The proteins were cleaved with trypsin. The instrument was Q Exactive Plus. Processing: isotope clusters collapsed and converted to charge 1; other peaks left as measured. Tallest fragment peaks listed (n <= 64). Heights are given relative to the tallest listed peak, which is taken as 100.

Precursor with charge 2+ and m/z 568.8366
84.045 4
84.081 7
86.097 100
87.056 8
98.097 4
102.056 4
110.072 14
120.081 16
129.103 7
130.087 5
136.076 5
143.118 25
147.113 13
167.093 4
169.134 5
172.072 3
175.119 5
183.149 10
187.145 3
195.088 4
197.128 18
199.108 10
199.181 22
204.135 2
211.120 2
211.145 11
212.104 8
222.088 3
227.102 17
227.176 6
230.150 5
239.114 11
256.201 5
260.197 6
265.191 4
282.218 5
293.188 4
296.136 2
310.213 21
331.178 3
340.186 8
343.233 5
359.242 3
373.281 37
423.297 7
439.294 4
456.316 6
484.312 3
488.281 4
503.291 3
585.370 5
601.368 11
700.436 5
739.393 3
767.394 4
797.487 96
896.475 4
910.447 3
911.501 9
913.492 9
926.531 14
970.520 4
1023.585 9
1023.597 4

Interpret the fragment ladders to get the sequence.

Precursor: m/z 568.8366; charge: 2+; neutral mass: 1135.659 Da.

y series read C-terminus first; origin at water plus a proton (19.018):
y1 175.119: +156.101 = R
y3 359.242: +184.123 = maybe A + L/I; order not shown
y4 488.281: +129.039 = E
y5 601.368: +113.087 = L/I
y6 700.436: +99.068 = V
y7 797.487: +97.051 = P
y8 926.531: +129.044 = E
y9 1023.585: +97.054 = P
From the last y ion up to MH+: 113.08 = L/I

b ions: N-terminus first, starting mass one proton (1.007):
b2 211.145: +210.138 = maybe L/I + P; order not shown
b3 340.186: +129.041 = E

From these steps alone: LPEPVLE{184.123}R. L is written for L/I.

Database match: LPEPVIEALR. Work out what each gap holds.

The gap of 184.123 is AL, calculated 184.121.
Whole peptide: calculated 1135.660 Da, measured 1135.659.

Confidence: 0.99
What each peak is:
  84.045 imm. E-H2O
  86.097 imm. L/I
  102.056 imm. E
  169.134 internal-PV-CO
  175.119 y1
  183.149 a2
  197.128 internal-PV
  199.108 internal-PE-CO
  211.145 b2
  227.102 internal-PE
  310.213 internal-PVI
  340.186 b3
  359.242 y3
  488.281 y4
  503.291 y9-H2O++
  601.368 y5
  700.436 y6
  797.487 y7
  926.531 y8
  1023.585 y9